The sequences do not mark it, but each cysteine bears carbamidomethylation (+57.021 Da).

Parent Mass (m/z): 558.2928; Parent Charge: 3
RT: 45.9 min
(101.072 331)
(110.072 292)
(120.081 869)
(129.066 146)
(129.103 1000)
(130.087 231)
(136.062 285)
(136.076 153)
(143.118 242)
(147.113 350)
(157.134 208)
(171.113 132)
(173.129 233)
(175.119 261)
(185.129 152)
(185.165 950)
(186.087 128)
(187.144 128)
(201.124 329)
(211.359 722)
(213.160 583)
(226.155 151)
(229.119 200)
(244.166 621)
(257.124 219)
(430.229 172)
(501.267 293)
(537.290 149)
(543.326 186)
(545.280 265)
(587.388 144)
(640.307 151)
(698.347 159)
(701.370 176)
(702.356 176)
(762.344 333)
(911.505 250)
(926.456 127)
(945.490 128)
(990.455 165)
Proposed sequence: VLAGQTLDINM[Oxidation]AGEPK (probable)
Chemical formula: C71H121N19O25S
Calculated monoisotopic mass: 1671.8502 Da
Error: +3.8 ppm
Intensity explained: 48%
Protein: RNA-binding protein Raly (Raly, Q64012)
Order taken from the database: V1-L2, A3-L7, D8-I9, N10-M11, G13-E14
Ion assignments:
(101.072 331) (Imm-Q)
(110.072 292) (none)
(120.081 869) (none)
(129.066 146) (none)
(129.103 1000) (y1-H2O)
(130.087 231) (y1-NH3)
(136.062 285) (none)
(136.076 153) (none)
(143.118 242) (none)
(147.113 350) (y1)
(157.134 208) (none)
(171.113 132) (none)
(173.129 233) (none)
(175.119 261) (none)
(185.129 152) (none)
(185.165 950) (a2)
(186.087 128) (none)
(187.144 128) (none)
(201.124 329) (none)
(211.359 722) (none)
(213.160 583) (b2)
(226.155 151) (y2-H2O)
(229.119 200) (none)
(244.166 621) (y2)
(257.124 219) (internal AGQ)
(430.229 172) (y4)
(501.267 293) (y5)
(537.290 149) (none)
(543.326 186) (none)
(545.280 265) (none)
(587.388 144) (none)
(640.307 151) (none)
(698.347 159) (y7-CH4SO)
(701.370 176) (none)
(702.356 176) (none)
(762.344 333) (y7)
(911.505 250) (none)
(926.456 127) (y9-CH4SO)
(945.490 128) (none)
(990.455 165) (y9)

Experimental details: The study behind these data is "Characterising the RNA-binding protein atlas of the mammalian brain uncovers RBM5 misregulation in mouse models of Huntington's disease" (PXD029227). The origin of the sample is Mus musculus. Conditions of this sample: material: brain hemisphere dissociated cells; genotype: wild type (R6/2 littermate); treatment: UV cross-linked (254 nm); extract: oligo(dT) pull-down of RNA-bound peptides; method: Q Exactive HF, C18 nanoLC, DDA. The protease used was trypsin. The peptide ions were fragmented by HCD.